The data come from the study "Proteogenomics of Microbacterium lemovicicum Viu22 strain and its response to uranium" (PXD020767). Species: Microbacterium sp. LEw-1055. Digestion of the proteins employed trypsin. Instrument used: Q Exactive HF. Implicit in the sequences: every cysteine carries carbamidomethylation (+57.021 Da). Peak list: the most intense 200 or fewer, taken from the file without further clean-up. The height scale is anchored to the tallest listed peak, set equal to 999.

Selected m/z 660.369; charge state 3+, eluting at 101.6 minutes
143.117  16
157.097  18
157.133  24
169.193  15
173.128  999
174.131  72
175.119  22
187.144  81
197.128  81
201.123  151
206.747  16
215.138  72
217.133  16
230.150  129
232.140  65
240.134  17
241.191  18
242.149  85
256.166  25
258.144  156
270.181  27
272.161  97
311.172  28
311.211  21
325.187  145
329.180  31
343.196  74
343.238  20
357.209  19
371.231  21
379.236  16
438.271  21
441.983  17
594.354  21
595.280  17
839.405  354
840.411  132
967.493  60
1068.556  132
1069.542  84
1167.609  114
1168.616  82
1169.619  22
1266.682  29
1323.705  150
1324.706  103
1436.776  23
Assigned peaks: 157.10 is internal-GV; 173.13 is a2; 174.13 is a2 isotope; 175.12 is y1; 187.14 is internal-LT-CO; 197.13 is internal-LT-H2O; 201.12 is b2; 215.14 is internal-LT; 230.15 is a3; 232.14 is y2; 240.13 is b3-H2O; 242.15 is internal-IGA; 256.17 is internal-GVV; 258.14 is b3; 270.18 is internal-IGV; 272.16 is internal-TIG; 311.17 is b4-H2O; 329.18 is b4; 343.20 is internal-GALT; 595.28 is y5; 839.41 is y7; 840.41 is y7 isotope; 967.49 is y8; 1068.56 is y9; 1167.61 is y10; 1168.62 is y10 isotope; 1169.62 is y10 2nd isotope; 1266.68 is y11; 1323.71 is y12; 1324.71 is y12 isotope; 1436.78 is y13
Peptide call: SIGALTIGVVTKPFSFEGR
How sure: 99%
Modified residues: none
Calculated monoisotopic mass: 1978.0888 Da
Intensity explained: 88%
Cleavages seen: 13 of 18
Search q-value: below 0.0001